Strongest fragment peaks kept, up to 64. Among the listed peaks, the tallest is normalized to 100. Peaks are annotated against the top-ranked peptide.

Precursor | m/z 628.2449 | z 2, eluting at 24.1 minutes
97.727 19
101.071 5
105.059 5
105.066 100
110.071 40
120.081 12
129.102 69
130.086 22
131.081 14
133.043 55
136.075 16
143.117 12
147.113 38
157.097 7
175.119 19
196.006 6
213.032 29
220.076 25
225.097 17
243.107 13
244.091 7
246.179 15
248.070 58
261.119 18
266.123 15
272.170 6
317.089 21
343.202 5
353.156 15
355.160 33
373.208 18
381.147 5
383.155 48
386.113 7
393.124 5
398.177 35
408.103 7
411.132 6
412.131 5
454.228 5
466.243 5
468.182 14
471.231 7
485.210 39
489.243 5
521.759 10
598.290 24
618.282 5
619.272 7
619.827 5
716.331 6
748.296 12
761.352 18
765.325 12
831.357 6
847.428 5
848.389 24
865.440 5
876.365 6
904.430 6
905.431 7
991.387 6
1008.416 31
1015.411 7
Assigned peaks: 261.119 -> y2, 398.177 -> y3, 485.210 -> y4, 598.290 -> y5, 761.352 -> y6, 848.389 -> y7, 1008.416 -> y8, 248.070 -> b2, 408.103 -> b3, 243.107 -> y2-H2O, 244.091 -> y2-NH3, 381.147 -> y3-NH3, 468.182 -> y4-NH3, 831.357 -> y7-NH3, 991.387 -> y8-NH3, 220.076 -> a2, 353.156 -> internal-SHQ, 393.124 -> internal-C(+57.02)SY-H2O, 411.132 -> internal-C(+57.02)SY, 466.243 -> internal-ISHQ, 101.071 -> Imm-Q, 110.071 -> Imm-H, 133.043 -> Imm-C(cam), 136.075 -> Imm-Y
Proposed sequence: SC(+57.02)C(+57.02)SYISHQN (99%)
Formula: C49H74N16O19S2
Monoisotopic mass: 1254.4758 Da
Intensity explained: 42%
Backbone bonds with an ion: 7 of 9
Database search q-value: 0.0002
Protein match: Isoform E of Rho guanine nucleotide exchange factor 7 (Arhgef7, Q9ES28-5)
Location: 773-782

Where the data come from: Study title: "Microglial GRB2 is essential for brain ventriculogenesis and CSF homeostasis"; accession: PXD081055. Species sampled: Mus musculus. Sample details: material: whole brain; genotype: microglia-specific Grb2 knockout (Cx3cr1-Cre Grb2 fl/fl); health: hydrocephalus. Protein digestion was performed with trypsin. Note that the data were acquired on Q Exactive Plus with HCD fragmentation.